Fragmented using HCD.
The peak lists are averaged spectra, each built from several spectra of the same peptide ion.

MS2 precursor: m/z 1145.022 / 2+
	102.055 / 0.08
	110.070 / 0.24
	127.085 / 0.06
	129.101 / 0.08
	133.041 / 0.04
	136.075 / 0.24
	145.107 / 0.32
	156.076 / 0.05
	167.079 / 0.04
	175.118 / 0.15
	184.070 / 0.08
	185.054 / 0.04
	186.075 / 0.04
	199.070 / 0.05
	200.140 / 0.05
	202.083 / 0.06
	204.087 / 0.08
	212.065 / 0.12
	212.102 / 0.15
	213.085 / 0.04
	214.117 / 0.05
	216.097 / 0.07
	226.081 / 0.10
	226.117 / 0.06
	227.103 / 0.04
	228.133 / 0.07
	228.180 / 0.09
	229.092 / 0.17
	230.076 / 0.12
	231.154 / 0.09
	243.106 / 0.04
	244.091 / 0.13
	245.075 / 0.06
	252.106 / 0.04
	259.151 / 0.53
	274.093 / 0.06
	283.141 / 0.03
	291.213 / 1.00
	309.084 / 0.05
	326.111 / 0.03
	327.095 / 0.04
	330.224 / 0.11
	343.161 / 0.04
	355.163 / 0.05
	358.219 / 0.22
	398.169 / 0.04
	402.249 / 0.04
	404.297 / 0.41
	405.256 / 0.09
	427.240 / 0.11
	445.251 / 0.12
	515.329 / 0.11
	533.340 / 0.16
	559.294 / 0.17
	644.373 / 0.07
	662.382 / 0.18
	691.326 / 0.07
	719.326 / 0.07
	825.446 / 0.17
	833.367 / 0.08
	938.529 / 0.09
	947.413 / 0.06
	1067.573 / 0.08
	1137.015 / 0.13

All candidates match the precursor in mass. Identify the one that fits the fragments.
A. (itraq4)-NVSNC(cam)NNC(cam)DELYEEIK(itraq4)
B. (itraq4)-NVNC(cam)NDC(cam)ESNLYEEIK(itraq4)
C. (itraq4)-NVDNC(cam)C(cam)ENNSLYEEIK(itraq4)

Pick A, (itraq4)-NVSNC(cam)NNC(cam)DELYEEIK(itraq4). Series b and y, matched ions: 14 for A, 8 for B and 8 for C.

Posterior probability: 99%
Explained peaks:
| m/z | ion |
|---|---|
| 102.055 | immonium E |
| 133.041 | immonium C(cam) |
| 136.075 | immonium Y |
| 145.107 | cleaved tag |
| 184.070 | internal SN-H2O |
| 202.083 | internal SN |
| 229.092 | internal NN |
| 231.154 | a(1) |
| 245.075 | internal DE |
| 259.151 | b(1) |
| 291.213 | y(1) |
| 330.224 | a(2) |
| 358.219 | b(2) |
| 404.297 | y(2) |
| 427.240 | b(3)-H2O |
| 445.251 | b(3) |
| 515.329 | y(3)-H2O |
| 533.340 | y(3) |
| 559.294 | b(4) |
| 644.373 | y(4)-H2O |
| 662.382 | y(4) |
| 691.326 | a(5) |
| 719.326 | b(5) |
| 825.446 | y(5) |
| 833.367 | b(6) |
| 938.529 | y(6) |
| 947.413 | b(7) |
| 1067.573 | y(7) |